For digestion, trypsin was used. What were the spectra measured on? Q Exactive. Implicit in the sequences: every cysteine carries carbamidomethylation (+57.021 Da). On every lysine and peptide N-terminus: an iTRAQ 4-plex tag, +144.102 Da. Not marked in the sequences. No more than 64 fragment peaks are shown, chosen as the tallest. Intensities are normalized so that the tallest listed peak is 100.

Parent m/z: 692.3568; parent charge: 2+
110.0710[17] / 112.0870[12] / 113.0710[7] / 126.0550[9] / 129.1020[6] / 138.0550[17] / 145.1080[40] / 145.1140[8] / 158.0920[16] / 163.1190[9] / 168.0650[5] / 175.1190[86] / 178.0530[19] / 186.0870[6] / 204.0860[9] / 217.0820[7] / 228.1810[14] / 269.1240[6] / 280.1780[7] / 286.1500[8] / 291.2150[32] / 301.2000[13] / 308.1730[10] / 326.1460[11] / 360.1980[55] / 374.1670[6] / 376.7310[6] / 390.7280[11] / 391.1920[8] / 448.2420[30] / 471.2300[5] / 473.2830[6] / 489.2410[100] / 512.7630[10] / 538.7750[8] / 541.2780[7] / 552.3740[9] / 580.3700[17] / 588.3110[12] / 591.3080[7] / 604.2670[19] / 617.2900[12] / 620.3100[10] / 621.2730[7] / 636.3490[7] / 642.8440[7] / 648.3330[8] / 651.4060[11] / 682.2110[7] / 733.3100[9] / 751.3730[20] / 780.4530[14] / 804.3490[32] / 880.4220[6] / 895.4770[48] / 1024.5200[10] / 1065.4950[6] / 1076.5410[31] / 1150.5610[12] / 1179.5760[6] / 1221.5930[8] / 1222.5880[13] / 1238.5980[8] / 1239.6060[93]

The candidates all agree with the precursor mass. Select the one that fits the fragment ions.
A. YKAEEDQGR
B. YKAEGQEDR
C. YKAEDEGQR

C, YKAEDEGQR. Ion matches (b and y): 14 for A, 11 for B and 18 for C.

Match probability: 0.99
Labelled peaks: {"112.0870": "imm. R-NH3", "145.1080": "cleaved tag", "158.0920": "y(1)-NH3", "175.1190": "y(1)", "186.0870": "internal GQ", "280.1780": "a(1)", "286.1500": "y(2)-NH3", "308.1730": "b(1)", "360.1980": "y(3)", "390.7280": "b(4)++", "448.2420": "b(5)++", "471.2300": "y(4)-H2O", "473.2830": "internal KAE", "489.2410": "y(4)", "512.7630": "b(6)++", "538.7750": "y(8)++", "541.2780": "b(7)++", "552.3740": "a(2)", "580.3700": "b(2)", "588.3110": "internal KAED", "604.2670": "y(5)", "651.4060": "b(3)", "733.3100": "y(6)", "780.4530": "b(4)", "804.3490": "y(7)", "895.4770": "b(5)", "1024.5200": "b(6)", "1076.5410": "y(8)"}